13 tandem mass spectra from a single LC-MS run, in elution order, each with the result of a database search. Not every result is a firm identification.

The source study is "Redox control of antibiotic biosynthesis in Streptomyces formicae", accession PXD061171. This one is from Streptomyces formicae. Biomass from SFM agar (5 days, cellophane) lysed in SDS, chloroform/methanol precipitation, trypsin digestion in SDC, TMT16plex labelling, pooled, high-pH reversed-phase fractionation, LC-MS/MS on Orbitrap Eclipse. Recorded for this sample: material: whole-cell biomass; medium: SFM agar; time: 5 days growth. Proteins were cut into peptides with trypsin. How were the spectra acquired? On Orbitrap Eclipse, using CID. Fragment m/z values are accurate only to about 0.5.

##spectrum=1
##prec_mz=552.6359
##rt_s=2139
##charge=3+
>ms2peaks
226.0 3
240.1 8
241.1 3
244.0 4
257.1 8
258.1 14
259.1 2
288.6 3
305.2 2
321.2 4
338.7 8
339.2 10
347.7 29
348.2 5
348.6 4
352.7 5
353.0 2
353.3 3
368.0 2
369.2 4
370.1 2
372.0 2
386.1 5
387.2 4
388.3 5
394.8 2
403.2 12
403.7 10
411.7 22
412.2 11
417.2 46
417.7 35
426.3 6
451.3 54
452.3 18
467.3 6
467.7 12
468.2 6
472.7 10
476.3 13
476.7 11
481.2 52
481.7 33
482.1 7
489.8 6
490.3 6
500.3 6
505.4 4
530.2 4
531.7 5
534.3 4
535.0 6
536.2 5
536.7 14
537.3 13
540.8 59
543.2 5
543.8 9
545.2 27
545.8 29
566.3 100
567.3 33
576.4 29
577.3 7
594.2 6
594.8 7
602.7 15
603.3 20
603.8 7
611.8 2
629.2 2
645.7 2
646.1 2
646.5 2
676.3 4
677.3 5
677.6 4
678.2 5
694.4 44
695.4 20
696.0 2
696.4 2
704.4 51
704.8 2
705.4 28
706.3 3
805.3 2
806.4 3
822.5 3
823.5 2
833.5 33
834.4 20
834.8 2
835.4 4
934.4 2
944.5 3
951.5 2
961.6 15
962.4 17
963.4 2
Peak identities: 347.7 -> y3^2, 411.7 -> y4^2, 417.2 -> b5^2, 451.3 -> y1, 452.3 -> y1 iso1, 476.3 -> y5^2, 481.2 -> b6^2, 505.4 -> b2, 545.2 -> b7^2, 566.3 -> y2, 567.3 -> y2 iso1, 694.4 -> y3, 695.4 -> y3 iso1, 704.4 -> b4, 822.5 -> y4, 833.5 -> b5, 834.4 -> b5 iso1, 951.5 -> y5, 961.6 -> b6
Peptide call: [TMTpro]-EAAQEQQDK[TMTpro] isolated at M+1 (very high, 99%)
Measured neutral mass: 1654.886 Da (M+1 peak)

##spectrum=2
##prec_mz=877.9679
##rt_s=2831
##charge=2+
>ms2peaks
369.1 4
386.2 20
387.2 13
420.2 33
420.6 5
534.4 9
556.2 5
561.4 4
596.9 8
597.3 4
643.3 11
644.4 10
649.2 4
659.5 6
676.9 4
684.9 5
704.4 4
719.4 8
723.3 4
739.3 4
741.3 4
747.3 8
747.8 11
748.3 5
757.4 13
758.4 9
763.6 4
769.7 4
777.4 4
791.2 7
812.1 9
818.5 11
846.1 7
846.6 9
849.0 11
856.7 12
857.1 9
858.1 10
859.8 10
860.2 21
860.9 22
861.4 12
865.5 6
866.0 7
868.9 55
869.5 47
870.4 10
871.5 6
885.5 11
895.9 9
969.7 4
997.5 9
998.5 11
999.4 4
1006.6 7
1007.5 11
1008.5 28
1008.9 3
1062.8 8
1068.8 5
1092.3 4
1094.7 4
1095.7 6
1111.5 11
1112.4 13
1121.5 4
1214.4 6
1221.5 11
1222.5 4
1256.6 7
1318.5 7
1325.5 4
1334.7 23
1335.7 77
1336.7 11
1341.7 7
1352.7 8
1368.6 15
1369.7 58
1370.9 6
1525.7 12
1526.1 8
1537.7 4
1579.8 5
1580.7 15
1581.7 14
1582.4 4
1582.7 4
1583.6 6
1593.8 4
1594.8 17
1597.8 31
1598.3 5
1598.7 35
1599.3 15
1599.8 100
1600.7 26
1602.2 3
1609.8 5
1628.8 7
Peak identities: 369.1 -> y3-NH3, 386.2 -> y3, 420.2 -> b1, 534.4 -> b2, 556.2 -> y5, 643.3 -> y6, 719.4 -> a5, 739.3 -> y7-H2O, 747.3 -> b5, 757.4 -> y7, 870.4 -> y8, 871.5 -> y8 iso1, 997.5 -> b7, 1007.5 -> y9, 1094.7 -> b8-NH3, 1111.5 -> b8, 1334.7 -> y13, 1368.6 -> b11, 1579.8 -> b13
Peptide call: [TMTpro]-DNGGVHINSGIPNR isolated at M+1 (moderate, 65%) or [TMTpro]-DN[Deamidated]GGVHINSGIPNR (very low, 25%) or [TMTpro]-DNGGVHIN[Deamidated]SGIPNR (very low, 5%)
The 1 Da shift has two readings: isotope or deamidation.
Measured neutral mass: 1753.921 Da (M+1 peak)

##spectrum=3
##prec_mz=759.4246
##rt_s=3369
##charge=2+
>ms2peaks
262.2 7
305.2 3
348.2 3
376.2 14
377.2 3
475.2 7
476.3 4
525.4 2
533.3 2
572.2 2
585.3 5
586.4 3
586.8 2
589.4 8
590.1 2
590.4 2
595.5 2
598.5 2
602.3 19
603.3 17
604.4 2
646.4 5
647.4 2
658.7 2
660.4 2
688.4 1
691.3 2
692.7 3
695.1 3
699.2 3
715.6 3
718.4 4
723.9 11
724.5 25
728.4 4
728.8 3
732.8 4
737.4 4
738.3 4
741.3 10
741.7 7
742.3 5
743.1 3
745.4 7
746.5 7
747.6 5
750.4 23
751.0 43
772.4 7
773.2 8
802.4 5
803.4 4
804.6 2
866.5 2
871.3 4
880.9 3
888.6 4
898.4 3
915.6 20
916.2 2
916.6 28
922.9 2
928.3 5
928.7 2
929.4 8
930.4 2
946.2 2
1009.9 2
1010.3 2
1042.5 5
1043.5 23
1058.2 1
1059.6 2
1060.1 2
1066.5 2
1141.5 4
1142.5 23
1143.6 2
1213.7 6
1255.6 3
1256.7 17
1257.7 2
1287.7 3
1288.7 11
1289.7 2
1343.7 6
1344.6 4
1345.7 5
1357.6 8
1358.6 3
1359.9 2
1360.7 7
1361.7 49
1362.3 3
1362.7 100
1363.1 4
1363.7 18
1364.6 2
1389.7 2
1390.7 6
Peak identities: 262.2 -> y2, 348.2 -> a1, 376.2 -> b1, 377.2 -> b1 iso1, 475.2 -> b2, 585.3 -> y6-NH3, 589.4 -> b3, 602.3 -> y6, 646.4 -> b4, 647.4 -> b4 iso1, 728.4 -> b5-NH3, 745.4 -> b5, 772.4 -> y8, 802.4 -> b6, 898.4 -> b7-NH3, 915.6 -> b7, 1042.5 -> y11, 1141.5 -> y12
Peptide call: [TMTpro]-AVNGVGLPGGESR isolated at M+1 (very high, 98%)
Measured neutral mass: 1516.835 Da (M+1 peak)

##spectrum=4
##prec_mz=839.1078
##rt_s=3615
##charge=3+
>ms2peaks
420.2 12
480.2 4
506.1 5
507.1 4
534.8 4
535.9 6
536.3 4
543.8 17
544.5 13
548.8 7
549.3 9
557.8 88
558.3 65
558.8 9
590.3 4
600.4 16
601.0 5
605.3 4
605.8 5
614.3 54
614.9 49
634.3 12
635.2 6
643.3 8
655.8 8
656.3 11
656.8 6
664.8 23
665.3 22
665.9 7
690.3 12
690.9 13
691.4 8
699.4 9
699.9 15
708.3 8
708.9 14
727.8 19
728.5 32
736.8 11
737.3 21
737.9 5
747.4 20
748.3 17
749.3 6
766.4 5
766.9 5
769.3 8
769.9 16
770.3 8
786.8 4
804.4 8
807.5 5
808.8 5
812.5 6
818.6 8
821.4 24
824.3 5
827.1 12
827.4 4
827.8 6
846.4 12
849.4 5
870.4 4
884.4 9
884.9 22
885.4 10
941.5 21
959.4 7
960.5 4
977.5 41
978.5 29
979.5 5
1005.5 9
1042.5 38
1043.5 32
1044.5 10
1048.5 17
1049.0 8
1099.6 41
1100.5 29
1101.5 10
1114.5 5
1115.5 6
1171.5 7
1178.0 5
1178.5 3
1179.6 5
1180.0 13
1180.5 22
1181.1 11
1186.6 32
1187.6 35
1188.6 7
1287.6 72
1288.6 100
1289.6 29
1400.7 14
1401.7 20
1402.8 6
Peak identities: 420.2 -> b1, 557.8 -> b8^2, 590.3 -> b3, 614.3 -> b9^2, 634.3 -> y5, 635.2 -> y5 iso1, 664.8 -> b10^2, 699.4 -> b11-H2O^2 or y20^3, 708.3 -> b11^2, 727.8 -> b12-H2O^2, 737.3 -> b12^2, 747.4 -> y6, 769.9 -> y14^2, 821.4 -> a6, 846.4 -> y7, 849.4 -> b6, 884.9 -> b15^2, 959.4 -> b7-H2O, 977.5 -> b7, 978.5 -> b7 iso1, 1005.5 -> b17^2, 1042.5 -> y9, 1099.6 -> y10, 1100.5 -> y10 iso1, 1114.5 -> b8, 1186.6 -> y11, 1287.6 -> y12, 1400.7 -> y13
Peptide call: [TMTpro]-DLGTGTQHITSGPVVLQNC[Carbamidomethyl]GR isolated at M+1 (moderate, 65%) or [TMTpro]-DLGTGTQ[Deamidated]HITSGPVVLQNC[Carbamidomethyl]GR (very low, 35%)
The 1 Da shift has two readings: isotope or deamidation.
Measured neutral mass: 2514.302 Da (M+1 peak)

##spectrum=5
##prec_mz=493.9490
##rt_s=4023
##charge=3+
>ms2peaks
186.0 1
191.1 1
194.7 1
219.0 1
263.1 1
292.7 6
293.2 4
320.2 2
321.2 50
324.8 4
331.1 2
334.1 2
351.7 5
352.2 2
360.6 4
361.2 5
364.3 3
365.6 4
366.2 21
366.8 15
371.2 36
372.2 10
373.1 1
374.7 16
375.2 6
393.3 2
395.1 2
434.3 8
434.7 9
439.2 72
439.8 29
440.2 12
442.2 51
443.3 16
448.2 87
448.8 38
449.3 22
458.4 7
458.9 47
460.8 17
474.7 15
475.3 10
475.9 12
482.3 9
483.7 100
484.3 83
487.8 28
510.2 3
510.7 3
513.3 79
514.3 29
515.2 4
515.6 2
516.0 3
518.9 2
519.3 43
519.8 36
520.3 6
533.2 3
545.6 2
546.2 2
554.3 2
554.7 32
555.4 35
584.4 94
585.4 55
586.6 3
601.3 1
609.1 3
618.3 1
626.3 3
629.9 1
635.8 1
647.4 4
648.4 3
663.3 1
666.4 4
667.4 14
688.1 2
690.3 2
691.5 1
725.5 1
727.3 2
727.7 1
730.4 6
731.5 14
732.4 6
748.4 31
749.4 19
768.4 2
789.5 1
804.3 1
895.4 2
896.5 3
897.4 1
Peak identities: 292.7 -> y6^2, 366.2 -> y7^2, 371.2 -> y3, 372.2 -> y3 iso1, 374.7 -> b4^2, 439.2 -> b5-H2O^2, 442.2 -> y4, 443.3 -> y4 iso1, 448.2 -> b5^2, 474.7 -> b6-H2O^2, 483.7 -> b6^2, 487.8 -> precursor-H2O^3, 513.3 -> y5, 514.3 -> y5 iso1, 519.3 -> b7^2, 533.2 -> b2, 554.7 -> b8^2, 584.4 -> y6, 647.4 -> b3, 730.4 -> b4-H2O, 731.5 -> y7, 732.4 -> y7 iso1, 748.4 -> b4, 749.4 -> b4 iso1, 895.4 -> b5
Peptide call: [TMTpro]-LDNTFAAAPVR isolated at M+1 (very high, 99%)
Measured neutral mass: 1478.825 Da (M+1 peak)

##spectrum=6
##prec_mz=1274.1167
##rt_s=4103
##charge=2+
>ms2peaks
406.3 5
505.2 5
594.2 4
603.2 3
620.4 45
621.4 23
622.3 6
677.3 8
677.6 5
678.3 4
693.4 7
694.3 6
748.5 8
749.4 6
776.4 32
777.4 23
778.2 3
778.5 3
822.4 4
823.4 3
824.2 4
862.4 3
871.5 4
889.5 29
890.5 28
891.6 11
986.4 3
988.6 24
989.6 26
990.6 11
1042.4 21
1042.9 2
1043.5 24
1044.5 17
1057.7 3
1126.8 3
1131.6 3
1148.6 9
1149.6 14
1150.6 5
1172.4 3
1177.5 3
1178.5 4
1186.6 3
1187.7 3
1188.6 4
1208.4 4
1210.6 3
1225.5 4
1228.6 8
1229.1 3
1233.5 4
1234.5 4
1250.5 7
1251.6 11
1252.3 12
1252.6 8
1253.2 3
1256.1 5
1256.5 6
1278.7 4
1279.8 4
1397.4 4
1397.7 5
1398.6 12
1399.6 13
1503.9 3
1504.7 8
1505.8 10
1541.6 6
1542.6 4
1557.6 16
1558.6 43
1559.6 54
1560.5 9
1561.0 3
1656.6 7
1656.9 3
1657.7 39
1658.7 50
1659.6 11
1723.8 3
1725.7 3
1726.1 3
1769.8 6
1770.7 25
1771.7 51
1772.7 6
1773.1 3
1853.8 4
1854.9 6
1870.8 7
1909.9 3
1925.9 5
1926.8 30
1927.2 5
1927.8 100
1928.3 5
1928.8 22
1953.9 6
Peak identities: 406.3 -> b1, 505.2 -> b2, 594.2 -> y5, 620.4 -> b3, 621.4 -> b3 iso1, 677.3 -> b4, 693.4 -> y6, 748.5 -> a5, 776.4 -> b5, 822.4 -> y7, 823.4 -> y7 iso1, 871.5 -> b6-H2O, 889.5 -> b6, 988.6 -> b7, 1042.4 -> y9, 1131.6 -> b8-NH3, 1148.6 -> b8, 1250.5 -> y11-H2O, 1251.6 -> y11-NH3, 1503.9 -> b11, 1557.6 -> y13, 1656.6 -> y14, 1723.8 -> b13, 1769.8 -> y15, 1925.9 -> y17
Peptide call: [TMTpro]-TVDGVIVC[Carbamidomethyl]EPEGYEVC[Carbamidomethyl]TSAR isolated at M+2 (very high, 99%)
Measured neutral mass: 2546.219 Da (M+2 peak)

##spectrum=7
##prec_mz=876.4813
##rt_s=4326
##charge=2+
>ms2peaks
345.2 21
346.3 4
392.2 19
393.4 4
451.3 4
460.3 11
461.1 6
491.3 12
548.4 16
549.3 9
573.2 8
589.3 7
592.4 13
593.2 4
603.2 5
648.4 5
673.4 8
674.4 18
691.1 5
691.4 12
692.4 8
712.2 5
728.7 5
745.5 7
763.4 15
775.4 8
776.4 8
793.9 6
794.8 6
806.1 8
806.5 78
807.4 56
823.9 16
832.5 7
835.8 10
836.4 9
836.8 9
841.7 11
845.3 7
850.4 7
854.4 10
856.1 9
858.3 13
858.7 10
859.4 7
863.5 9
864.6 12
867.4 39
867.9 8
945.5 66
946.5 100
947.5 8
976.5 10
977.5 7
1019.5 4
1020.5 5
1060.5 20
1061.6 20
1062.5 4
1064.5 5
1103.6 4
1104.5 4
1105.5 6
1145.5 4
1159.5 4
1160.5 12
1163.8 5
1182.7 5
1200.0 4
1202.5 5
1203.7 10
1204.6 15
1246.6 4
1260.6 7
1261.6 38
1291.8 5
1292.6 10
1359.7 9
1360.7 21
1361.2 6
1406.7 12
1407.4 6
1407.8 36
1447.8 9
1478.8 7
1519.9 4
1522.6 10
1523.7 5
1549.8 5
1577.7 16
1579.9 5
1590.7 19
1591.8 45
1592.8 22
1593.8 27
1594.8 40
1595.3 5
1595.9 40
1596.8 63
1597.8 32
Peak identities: 345.2 -> y3, 392.2 -> b1, 393.4 -> b1 iso1, 460.3 -> y4, 491.3 -> b2, 589.3 -> y5, 592.4 -> b3, 673.4 -> b4-H2O, 674.4 -> b4-NH3, 691.4 -> b4, 775.4 -> y7, 806.5 -> b5, 863.5 -> b6, 867.4 -> precursor-H2O^2, 945.5 -> y9, 976.5 -> b7, 977.5 -> b7 iso1, 1060.5 -> y10, 1260.6 -> y12, 1291.8 -> b10, 1359.7 -> y13, 1406.7 -> b11
Peptide call: [TMTpro]-SVTVDGLSVEDAVR isolated at M+1 (very high, 99%)
Measured neutral mass: 1750.948 Da (M+1 peak)

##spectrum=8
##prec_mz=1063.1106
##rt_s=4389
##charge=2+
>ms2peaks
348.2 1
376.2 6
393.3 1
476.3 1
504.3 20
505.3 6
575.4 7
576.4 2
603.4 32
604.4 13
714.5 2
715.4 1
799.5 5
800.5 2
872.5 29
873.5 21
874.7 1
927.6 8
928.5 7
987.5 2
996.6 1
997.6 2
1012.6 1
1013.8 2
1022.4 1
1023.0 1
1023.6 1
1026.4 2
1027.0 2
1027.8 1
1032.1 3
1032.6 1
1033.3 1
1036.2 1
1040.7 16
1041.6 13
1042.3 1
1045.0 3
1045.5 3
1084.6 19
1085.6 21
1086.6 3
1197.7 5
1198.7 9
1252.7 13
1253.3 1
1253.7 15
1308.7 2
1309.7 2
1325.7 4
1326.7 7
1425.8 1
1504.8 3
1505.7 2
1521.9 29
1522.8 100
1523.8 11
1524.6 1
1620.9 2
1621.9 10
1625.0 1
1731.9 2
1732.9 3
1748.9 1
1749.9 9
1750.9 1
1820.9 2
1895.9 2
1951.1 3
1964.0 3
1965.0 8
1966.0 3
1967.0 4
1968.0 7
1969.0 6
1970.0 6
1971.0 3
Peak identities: 376.2 -> b1, 476.3 -> a2, 504.3 -> b2, 505.3 -> b2 iso1, 575.4 -> a3, 603.4 -> b3, 604.4 -> b3 iso1, 714.5 -> y7, 799.5 -> b5, 800.5 -> b5 iso1, 872.5 -> y9, 927.6 -> b6, 1040.7 -> b7, 1041.6 -> b7 iso1, 1084.6 -> y11, 1197.7 -> y12, 1252.7 -> b9, 1309.7 -> b10, 1325.7 -> y13, 1504.8 -> y15-NH3, 1505.7 -> y15-NH3 iso1, 1521.9 -> y15, 1620.9 -> y16
Peptide call: [TMTpro]-AQVPVQLPDGTGGVQVVR isolated at M+1 (high, 95%)
Measured neutral mass: 2124.207 Da (M+1 peak)

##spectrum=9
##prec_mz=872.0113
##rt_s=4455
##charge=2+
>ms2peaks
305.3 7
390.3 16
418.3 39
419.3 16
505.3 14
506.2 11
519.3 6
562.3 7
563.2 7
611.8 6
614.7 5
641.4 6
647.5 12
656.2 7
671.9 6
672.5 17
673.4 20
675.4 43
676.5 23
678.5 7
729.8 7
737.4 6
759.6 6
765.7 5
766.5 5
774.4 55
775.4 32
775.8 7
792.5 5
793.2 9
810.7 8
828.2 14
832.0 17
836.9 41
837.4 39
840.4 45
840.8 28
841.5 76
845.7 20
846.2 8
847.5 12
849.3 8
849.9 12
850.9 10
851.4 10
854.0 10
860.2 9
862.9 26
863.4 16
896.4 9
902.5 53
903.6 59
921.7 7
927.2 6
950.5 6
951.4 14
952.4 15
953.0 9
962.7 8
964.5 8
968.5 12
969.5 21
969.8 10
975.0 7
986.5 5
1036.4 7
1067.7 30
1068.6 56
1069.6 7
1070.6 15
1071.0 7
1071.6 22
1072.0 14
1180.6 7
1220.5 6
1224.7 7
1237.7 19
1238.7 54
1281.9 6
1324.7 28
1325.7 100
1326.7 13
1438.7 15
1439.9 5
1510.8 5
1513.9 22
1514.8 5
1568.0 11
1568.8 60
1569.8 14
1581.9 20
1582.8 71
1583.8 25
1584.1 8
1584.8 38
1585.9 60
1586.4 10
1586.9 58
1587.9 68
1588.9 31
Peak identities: 390.3 -> a1, 418.3 -> b1, 505.3 -> b2, 562.3 -> b3, 647.5 -> a4, 672.5 -> y6, 675.4 -> b4, 676.5 -> b4 iso1, 774.4 -> b5, 775.4 -> b5 iso1, 840.4 -> y8, 902.5 -> b6, 950.5 -> y9-H2O, 968.5 -> y9, 1067.7 -> y10, 1070.6 -> b8, 1180.6 -> y11, 1220.5 -> y12-NH3, 1237.7 -> y12, 1324.7 -> y13, 1568.0 -> b13
Peptide call: [TMTpro]-LSGIVQPAPLTADR isolated at M+1 (very high, 98%)
Measured neutral mass: 1742.008 Da (M+1 peak)

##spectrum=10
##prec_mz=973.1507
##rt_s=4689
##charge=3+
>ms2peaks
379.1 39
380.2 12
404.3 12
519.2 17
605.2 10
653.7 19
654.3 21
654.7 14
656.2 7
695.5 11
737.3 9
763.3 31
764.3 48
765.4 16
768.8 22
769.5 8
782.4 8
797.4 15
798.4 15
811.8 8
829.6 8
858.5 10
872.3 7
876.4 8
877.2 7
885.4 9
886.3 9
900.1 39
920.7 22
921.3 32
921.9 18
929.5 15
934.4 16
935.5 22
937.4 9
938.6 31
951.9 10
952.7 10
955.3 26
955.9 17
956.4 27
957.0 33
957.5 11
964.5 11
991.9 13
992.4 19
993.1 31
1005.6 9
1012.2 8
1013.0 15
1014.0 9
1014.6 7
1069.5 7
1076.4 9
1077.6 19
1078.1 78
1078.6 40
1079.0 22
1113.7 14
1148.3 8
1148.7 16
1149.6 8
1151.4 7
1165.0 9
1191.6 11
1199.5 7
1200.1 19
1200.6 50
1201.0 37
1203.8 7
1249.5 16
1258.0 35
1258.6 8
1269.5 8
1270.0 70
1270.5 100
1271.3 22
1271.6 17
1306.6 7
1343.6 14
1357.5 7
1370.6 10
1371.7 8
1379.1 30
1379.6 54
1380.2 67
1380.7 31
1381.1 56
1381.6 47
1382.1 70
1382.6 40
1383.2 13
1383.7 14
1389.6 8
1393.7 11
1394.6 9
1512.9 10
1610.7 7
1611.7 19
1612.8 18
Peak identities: 379.1 -> y3, 380.2 -> y3 iso1, 404.3 -> b1, 519.2 -> b2, 654.3 -> b9^2, 763.3 -> y7, 811.8 -> b12^2, 876.4 -> b13-H2O^2, 885.4 -> b13^2, 921.3 -> b14^2, 935.5 -> b6, 956.4 -> b15^2, 991.9 -> y18^2, 1005.6 -> y9, 1013.0 -> b16^2, 1076.4 -> y10, 1077.6 -> b17^2, 1113.7 -> y20^2, 1199.5 -> y22^2, 1270.0 -> b21^2, 1381.6 -> y13, 1389.6 -> b10-NH3
Peptide call: [TMTpro]-VDATQ[Deamidated]DRTDVESFAALEPTADGFR isolated at M+1 (moderate, 65%)
Measured neutral mass: 2916.430 Da (M+1 peak)

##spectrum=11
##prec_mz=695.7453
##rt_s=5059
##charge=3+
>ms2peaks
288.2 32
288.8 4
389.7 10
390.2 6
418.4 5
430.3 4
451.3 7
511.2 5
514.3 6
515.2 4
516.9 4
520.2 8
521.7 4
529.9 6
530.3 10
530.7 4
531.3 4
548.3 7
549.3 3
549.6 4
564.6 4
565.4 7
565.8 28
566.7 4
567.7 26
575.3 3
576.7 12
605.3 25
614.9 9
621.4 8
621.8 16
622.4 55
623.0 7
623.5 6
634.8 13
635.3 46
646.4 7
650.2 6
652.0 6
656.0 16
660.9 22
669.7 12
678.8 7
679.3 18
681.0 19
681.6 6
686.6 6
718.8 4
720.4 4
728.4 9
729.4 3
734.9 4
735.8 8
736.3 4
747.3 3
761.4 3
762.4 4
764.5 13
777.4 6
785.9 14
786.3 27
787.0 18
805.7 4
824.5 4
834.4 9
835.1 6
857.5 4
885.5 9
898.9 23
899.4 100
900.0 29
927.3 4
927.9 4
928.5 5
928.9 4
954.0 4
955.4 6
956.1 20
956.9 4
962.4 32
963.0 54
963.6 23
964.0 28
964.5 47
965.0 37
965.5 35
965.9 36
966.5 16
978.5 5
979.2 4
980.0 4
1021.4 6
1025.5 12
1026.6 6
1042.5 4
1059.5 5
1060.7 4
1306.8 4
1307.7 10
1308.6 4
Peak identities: 288.2 -> y2, 389.7 -> b4^2, 418.4 -> b1, 514.3 -> y4, 530.3 -> b7^2, 605.3 -> y11^2 or b9-H2O^2, 622.4 -> b3, 679.3 -> b10^2, 728.4 -> y6, 729.4 -> y6 iso1, 735.8 -> b11^2, 786.3 -> b12^2, 834.4 -> b13^2 or y15^2, 899.4 -> b14^2, 928.5 -> y8, 1025.5 -> y9, 1026.6 -> y9 iso1, 1059.5 -> b7, 1060.7 -> b7 iso1, 1306.8 -> y12
Peptide call: [TMTpro]-IGFRPLAPAELTPELR isolated at M+1 (very high, 99%)
Measured neutral mass: 2084.214 Da (M+1 peak)

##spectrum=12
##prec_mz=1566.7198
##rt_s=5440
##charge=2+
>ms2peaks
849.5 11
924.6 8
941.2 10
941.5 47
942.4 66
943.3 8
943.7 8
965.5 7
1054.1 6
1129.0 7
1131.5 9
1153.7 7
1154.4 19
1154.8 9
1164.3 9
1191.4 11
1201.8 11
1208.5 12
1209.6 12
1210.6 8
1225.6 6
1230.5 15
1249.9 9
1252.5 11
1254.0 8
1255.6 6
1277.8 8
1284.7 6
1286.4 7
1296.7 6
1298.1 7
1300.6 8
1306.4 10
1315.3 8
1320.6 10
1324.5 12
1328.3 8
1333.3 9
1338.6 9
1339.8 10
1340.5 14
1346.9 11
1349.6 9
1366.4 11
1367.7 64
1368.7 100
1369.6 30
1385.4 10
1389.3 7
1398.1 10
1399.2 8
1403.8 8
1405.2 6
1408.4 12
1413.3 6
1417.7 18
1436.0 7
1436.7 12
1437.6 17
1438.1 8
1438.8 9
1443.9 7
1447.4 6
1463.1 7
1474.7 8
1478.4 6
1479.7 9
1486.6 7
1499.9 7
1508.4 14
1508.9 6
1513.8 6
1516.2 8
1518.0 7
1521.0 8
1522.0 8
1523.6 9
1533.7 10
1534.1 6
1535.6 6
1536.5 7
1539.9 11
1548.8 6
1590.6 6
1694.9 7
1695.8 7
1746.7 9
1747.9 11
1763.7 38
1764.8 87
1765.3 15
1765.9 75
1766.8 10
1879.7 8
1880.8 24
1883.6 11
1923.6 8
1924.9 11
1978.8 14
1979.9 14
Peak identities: 849.5 -> y7, 941.5 -> b6, 1153.7 -> b8, 1208.5 -> y10, 1209.6 -> y10 iso1, 1252.5 -> b9, 1296.7 -> y23^2, 1339.8 -> a10, 1349.6 -> b10-H2O, 1367.7 -> b10, 1436.7 -> y12, 1533.7 -> y13-H2O, 1694.9 -> b13, 1695.8 -> b13 iso1, 1763.7 -> y15
Peptide call: [TMTpro]-SFAESDPDVDPDDLDEDDVDFIISR isolated at M+2 (moderate, 80%)
Measured neutral mass: 3131.425 Da (M+2 peak)

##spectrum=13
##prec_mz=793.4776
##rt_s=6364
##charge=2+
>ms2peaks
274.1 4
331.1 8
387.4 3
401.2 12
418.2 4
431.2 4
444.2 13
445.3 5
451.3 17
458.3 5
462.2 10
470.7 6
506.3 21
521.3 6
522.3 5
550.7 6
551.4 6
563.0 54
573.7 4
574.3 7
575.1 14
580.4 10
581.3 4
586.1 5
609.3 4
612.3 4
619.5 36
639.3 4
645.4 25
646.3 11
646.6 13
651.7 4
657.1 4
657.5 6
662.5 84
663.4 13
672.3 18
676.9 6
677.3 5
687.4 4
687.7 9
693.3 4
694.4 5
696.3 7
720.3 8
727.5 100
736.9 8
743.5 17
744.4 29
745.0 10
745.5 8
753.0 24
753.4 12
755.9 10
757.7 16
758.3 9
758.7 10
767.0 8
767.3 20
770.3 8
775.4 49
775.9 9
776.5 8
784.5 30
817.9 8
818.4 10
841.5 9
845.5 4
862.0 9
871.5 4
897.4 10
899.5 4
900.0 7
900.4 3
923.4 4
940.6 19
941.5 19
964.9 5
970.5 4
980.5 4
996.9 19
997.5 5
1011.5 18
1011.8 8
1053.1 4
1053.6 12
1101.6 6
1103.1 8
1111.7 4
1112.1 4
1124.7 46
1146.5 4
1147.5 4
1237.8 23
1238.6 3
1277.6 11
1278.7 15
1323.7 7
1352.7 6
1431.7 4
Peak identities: 331.1 -> y3-H2O, 418.2 -> b1, 444.2 -> y4-H2O, 445.3 -> y4-H2O iso1, 462.2 -> y4, 575.1 -> y5, 645.4 -> b3, 646.3 -> y6, 784.5 -> precursor-H2O^2, 841.5 -> b5, 940.6 -> b6, 941.5 -> y9, 1011.5 -> b7, 1124.7 -> b8, 1237.8 -> b9, 1238.6 -> b9 iso1, 1352.7 -> b10
Peptide call: [TMTpro]-LNIPVVAILDTN (very high, 99%)
Measured neutral mass: 1584.941 Da; Cleavage: one end was not made by the enzyme